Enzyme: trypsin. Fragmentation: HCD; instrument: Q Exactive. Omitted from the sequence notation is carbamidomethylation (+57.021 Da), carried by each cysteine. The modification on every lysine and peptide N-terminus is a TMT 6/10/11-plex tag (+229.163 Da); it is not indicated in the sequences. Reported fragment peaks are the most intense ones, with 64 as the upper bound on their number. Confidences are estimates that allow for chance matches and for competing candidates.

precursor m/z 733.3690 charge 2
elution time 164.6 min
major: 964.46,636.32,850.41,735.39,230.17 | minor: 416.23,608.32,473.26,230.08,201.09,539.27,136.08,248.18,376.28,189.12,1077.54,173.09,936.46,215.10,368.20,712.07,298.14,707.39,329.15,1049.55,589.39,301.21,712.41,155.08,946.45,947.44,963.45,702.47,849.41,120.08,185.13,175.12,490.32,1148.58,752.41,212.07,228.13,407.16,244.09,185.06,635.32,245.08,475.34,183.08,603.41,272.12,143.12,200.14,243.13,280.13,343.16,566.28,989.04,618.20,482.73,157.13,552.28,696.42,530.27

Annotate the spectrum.
m/z 189.12: y2
m/z 301.21: b1
m/z 416.23: b2
m/z 473.26: b3
m/z 636.32: b4
m/z 735.39: b5
m/z 850.41: b6
m/z 964.46: b7
m/z 1077.54: b8
m/z 1148.58: b9
m/z 946.45: b7-18
m/z 947.44: b7-17
m/z 608.32: a4
m/z 707.39: a5
m/z 936.46: a7
m/z 1049.55: a8
m/z 157.13: internal LA-28
m/z 173.09: internal AE-28
m/z 183.08: internal AE-18
m/z 185.13: internal LA
m/z 200.14: internal NL-28
m/z 201.09: internal AE
m/z 215.10: internal VD
m/z 228.13: internal NL
m/z 230.08: internal DN
m/z 272.12: internal AEA
m/z 329.15: internal VDN
m/z 343.16: internal DNL
m/z 136.08: Imm-Y
m/z 230.17: intact tag

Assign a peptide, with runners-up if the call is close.
ADGYVDNLAEAV 0.99

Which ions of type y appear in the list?
y2.

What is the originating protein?
Phospholysine phosphohistidine inorganic pyrophosphate phosphatase (LHPP, Q9H008), residues 250 to 261.

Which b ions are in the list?
b1, b2, b3, b4, b5, b6, b7, b8 and b9.

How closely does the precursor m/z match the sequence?
The theoretical value, m/z 733.3722, yields a relative error of -4.4 ppm.